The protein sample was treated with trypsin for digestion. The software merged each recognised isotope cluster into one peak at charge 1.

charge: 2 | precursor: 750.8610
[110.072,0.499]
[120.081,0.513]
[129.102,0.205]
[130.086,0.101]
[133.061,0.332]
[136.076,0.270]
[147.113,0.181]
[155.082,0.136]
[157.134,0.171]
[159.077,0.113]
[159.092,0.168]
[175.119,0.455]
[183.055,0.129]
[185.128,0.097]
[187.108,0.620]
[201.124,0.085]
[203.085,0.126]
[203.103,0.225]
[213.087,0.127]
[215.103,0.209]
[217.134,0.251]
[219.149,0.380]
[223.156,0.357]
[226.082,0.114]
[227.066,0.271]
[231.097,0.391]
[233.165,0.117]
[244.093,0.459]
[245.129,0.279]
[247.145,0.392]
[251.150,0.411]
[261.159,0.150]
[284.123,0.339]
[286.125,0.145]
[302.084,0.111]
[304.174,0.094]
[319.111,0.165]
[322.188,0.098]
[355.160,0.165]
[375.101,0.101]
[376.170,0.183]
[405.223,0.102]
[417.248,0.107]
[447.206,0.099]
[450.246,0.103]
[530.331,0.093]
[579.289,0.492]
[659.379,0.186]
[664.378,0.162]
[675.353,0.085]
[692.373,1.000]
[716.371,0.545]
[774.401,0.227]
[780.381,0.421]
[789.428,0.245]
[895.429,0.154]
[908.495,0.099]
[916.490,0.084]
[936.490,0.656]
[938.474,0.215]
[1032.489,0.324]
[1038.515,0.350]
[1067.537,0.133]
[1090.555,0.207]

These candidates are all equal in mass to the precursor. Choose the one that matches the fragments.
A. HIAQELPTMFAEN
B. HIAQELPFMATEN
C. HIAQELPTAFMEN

Choose B, HIAQELPFMATEN.

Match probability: 0.99
Assignments:
ion	m/z
H immonium	110.072
F immonium	120.081
y(1)	133.061
a(2)	223.156
y(2)-H2O	244.093
b(2)	251.150
b(3)-H2O	304.174
b(3)	322.188
int PFM	376.170
int PFMA	447.206
b(4)	450.246
b(5)	579.289
a(6)	664.378
b(6)-NH3	675.353
b(6)	692.373
b(7)	789.428
a(8)	908.495
b(8)	936.490
b(9)	1067.537